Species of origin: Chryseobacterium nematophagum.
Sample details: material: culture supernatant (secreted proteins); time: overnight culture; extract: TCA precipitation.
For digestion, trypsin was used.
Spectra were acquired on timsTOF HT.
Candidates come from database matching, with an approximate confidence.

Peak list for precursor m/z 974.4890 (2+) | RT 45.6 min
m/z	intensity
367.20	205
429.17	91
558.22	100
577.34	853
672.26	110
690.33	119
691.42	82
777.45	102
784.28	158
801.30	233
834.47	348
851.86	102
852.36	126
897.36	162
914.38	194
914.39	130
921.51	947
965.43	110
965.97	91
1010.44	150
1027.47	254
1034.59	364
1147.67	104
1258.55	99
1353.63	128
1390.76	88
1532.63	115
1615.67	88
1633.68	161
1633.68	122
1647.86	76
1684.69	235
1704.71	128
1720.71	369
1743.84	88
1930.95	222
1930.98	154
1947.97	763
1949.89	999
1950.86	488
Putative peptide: ADNQENELISGSLPIYGK
Assignment confidence: 0.70
Alternatives: ADNQENELISGSLPLYGK, 0.30
Mass alone cannot separate the I and L versions.
Annotation (best match):
* 921.51 = y9
* 577.34 = y5
* 1947.97 = parent
* 1034.59 = y10
* 834.47 = y8
* 1027.47 = b9
* 801.30 = b7
* 367.20 = y3
* 897.36 = b8-NH3
* 784.28 = b7-NH3
* 1010.44 = b9-NH3
* 914.39 = b8
* 1353.63 = b13-H2O
* 672.26 = b6
* 1147.67 = y11
* 777.45 = y7
* 558.22 = b5
* 1258.55 = b12
* 965.97 = parent-NH3++
* 429.17 = b4
* 1390.76 = y13
* 1647.86 = y15